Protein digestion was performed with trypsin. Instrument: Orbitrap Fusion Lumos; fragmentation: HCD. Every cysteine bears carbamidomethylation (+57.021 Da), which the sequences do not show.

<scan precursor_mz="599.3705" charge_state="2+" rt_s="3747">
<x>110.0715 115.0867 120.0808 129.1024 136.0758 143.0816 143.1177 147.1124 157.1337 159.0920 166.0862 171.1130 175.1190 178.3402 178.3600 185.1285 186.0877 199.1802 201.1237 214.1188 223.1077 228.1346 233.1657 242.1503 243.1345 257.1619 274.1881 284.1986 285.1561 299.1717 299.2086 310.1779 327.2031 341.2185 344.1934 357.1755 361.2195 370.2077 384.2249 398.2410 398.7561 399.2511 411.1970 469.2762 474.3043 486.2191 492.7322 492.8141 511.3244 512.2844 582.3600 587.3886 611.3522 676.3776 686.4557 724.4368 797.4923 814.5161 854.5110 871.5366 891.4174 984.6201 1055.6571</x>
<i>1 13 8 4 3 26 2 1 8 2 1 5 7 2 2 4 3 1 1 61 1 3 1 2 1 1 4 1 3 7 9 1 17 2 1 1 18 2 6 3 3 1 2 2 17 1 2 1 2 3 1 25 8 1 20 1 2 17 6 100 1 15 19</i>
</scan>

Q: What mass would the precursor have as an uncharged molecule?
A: By the relation M = (m/z − 1.00728) × 2, M is 1196.726 Da.

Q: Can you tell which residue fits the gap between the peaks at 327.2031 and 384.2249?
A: Observed 57.0218, residue mass 57.0215, matched to glycine (G).

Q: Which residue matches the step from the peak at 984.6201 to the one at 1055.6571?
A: Measured gap 71.0370 versus residue mass 71.0371: a match to alanine (A).

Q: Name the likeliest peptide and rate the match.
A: [+43.0058]-VAIGQVLLSVR
Match probability: 90%

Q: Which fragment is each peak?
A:
ion	m/z
a1	115.0867
b1	143.0816
int IG-CO	143.1177
int AI-CO	157.1337
int IG	171.1130
y1	175.1190
int AI	185.1285
int GQ	186.0877
int LS	201.1237
b2	214.1188
int QV	228.1346
int AIG	242.1503
y2-NH3	257.1619
y2	274.1881
int GQV	285.1561
int IGQ	299.1717
a3	299.2086
b3	327.2031
int QVL	341.2185
y3-NH3	344.1934
y3	361.2195
int AIGQ	370.2077
b4	384.2249
int IGQV	398.2410
y7-H2O++	398.7561
y7-NH3++	399.2511
y4	474.3043
y9++	492.8141
b5	512.2844
y5	587.3886
b6	611.3522
y6	686.4557
b7	724.4368
y7-NH3	797.4923
y7	814.5161
y8-NH3	854.5110
y8	871.5366
y9	984.6201
y10	1055.6571

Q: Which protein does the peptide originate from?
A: Large ribosomal subunit protein uL16x (RPL10C, Q93W22), residues 129 to 139 (other genes whose proteins hold it: 5).